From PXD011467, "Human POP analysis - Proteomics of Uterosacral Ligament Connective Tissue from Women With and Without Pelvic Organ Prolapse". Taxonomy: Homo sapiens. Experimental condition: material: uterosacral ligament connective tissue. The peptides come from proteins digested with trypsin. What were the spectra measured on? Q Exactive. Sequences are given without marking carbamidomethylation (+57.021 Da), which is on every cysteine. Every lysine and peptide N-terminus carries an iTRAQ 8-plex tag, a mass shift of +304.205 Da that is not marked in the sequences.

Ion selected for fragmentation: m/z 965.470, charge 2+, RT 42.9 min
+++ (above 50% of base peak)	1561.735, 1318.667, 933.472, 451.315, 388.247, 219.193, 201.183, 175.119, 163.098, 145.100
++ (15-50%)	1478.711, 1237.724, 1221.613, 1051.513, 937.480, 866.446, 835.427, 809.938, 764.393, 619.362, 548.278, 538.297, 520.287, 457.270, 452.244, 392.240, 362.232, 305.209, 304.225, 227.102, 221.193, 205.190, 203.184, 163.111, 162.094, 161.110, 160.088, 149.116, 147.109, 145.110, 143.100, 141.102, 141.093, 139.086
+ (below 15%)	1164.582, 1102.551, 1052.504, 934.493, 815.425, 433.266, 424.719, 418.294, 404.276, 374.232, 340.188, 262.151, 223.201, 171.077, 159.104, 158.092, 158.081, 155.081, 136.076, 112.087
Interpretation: M[Oxidation]CPGLSEAPELYSR (prob. 0.99)
Molecular formula: C75[13C]7H132N21[15N]O27S2
Calculated monoisotopic mass: 1928.9279 Da
Share of listed intensity explained: 29%
Bonds covered: 10 of 13
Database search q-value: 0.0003
Protein match: Mas-related G-protein coupled receptor member F (MRGPRF, Q96AM1)
Residues: 17-30
Organism: Homo sapiens
Order not shown by the fragments: S6-E7, P9-E10, L11-Y12
Peaks accounted for:
* 1318.667 = y12
* 933.472 = precursor-CH4SO++
* 175.119 = y1
* 538.297 = y4
* 764.393 = y6
* 452.244 = b1
* 835.427 = y7
* 1051.513 = y9
* 1478.711 = y13
* 520.287 = y4-H2O
* 548.278 = b2-CH4SO
* 1221.613 = y11
* 1102.551 = b8-CH4SO
* 136.076 = imm Y
* 340.188 = internal PEL
* 262.151 = y2
* 112.087 = imm R-NH3
* 158.092 = y1-NH3
* 1164.582 = y10